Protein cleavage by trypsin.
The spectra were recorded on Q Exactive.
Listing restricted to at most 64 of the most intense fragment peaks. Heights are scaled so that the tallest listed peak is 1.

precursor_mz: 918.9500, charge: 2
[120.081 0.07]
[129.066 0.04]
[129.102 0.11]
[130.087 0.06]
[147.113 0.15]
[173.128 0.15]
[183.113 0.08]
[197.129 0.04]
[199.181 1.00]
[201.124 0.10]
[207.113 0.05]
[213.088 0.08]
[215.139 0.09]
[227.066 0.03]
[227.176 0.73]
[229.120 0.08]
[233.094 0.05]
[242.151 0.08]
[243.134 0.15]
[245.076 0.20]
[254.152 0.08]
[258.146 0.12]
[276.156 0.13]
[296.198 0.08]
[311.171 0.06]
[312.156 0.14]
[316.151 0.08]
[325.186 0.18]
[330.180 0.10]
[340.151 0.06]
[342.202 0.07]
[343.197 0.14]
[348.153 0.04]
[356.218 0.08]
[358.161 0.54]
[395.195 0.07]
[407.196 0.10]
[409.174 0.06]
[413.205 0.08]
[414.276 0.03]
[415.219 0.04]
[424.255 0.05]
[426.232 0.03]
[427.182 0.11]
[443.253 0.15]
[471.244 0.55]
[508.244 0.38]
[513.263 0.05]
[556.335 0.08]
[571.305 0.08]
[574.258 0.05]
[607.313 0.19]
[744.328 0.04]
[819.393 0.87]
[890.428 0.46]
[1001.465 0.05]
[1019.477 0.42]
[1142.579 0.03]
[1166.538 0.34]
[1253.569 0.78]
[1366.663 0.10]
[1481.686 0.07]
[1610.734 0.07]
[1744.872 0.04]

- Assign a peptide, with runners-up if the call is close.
  LLEDLSFEAPDVTMEK [0.99]

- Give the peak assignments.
  * 199.18 = a2
* 819.39 = y7
* 1253.57 = y11
* 227.18 = b2
* 471.24 = b4
* 358.16 = int. LED
* 890.43 = y8
* 1019.48 = y9
* 508.24 = y4
* 1166.54 = y10
* 245.08 = int. ED
* 607.31 = y5
* 173.13 = int. LS-CO
* 243.13 = int. LE
* 443.25 = a4
* 147.11 = y1
* 312.16 = int. PDV
* 276.16 = y2
* 258.15 = y2-H2O
* 129.10 = y1-H2O
* 407.20 = y3
* 1366.66 = y12
* 201.12 = int. LS
* 215.14 = int. LE-CO
* 229.12 = int. DL
* 316.15 = int. DLS
* 183.11 = int. LS-H2O
* 413.21 = int. PDVT
* 356.22 = b3
* 213.09 = int. PD
* 1610.73 = y14
* 120.08 = F immonium
* 1481.69 = y13
* 130.09 = y1-NH3
* 340.15 = int. LED-H2O
* 233.09 = int. TM
* 1001.47 = y9-H2O
* 348.15 = int. FEA
* 227.07 = int. ED-H2O